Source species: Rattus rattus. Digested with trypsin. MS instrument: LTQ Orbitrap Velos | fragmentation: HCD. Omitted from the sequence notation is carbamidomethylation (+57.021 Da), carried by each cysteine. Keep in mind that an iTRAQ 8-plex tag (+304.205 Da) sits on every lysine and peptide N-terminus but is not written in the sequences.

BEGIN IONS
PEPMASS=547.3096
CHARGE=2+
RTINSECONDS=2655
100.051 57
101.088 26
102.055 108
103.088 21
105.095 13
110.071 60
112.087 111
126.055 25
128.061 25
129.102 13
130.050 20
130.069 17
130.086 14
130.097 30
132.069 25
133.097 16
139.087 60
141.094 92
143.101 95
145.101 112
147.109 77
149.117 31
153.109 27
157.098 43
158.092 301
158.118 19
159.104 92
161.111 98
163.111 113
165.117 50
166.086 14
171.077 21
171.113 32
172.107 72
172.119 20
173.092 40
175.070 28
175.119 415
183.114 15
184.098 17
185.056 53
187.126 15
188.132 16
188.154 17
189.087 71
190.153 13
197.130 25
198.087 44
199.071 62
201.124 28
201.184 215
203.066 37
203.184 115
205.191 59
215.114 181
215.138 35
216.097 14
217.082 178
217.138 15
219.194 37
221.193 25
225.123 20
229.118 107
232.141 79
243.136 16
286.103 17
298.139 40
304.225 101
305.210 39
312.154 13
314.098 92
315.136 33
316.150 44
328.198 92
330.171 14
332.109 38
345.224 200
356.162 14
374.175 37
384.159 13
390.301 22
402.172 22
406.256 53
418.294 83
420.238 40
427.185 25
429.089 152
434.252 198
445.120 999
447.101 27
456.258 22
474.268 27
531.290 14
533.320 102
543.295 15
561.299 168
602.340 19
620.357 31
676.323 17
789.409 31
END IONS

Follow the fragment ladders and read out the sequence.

The precursor has m/z 547.3096 and charge 2+, which gives a neutral mass of 1092.605 Da.

y-ion series, C-terminus onward, starting at 19.018 (water plus a proton):
y1 175.119: +156.101 = R
y2 232.141: +57.022 = G
y3 345.224: +113.083 = L/I
y4 474.268: +129.044 = E
y5 561.299: +87.031 = S
y6 676.323: +115.024 = D
From the final y ion to the full peptide (MH+): 417.29 = L/I with the terminal +304.21

The b ions, taken from the N-terminus, build up from a proton (1.007):
b1 418.294: +417.287 = L/I with the terminal +304.21
b2 533.320: +115.026 = D
b3 620.357: +87.037 = S

LDSELGR, calculated mass 1092.608 Da, is the peptide that was matched. Telling L from I takes more than these masses.

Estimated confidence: very strong
Peak identities:
- 102.06: Imm-E
- 112.09: Imm-R-NH3
- 158.09: y1-NH3
- 175.12: y1
- 215.11: y2-NH3
- 232.14: y2
- 305.21: tag ion
- 312.15: SEL-H2O internal
- 314.10: DSE-H2O internal
- 328.20: y3-NH3
- 330.17: SEL internal
- 332.11: DSE internal
- 345.22: y3
- 390.30: a1
- 418.29: b1
- 456.26: y4-H2O
- 474.27: y4
- 533.32: b2
- 543.30: y5-H2O
- 561.30: y5
- 602.34: b3-H2O
- 620.36: b3
- 676.32: y6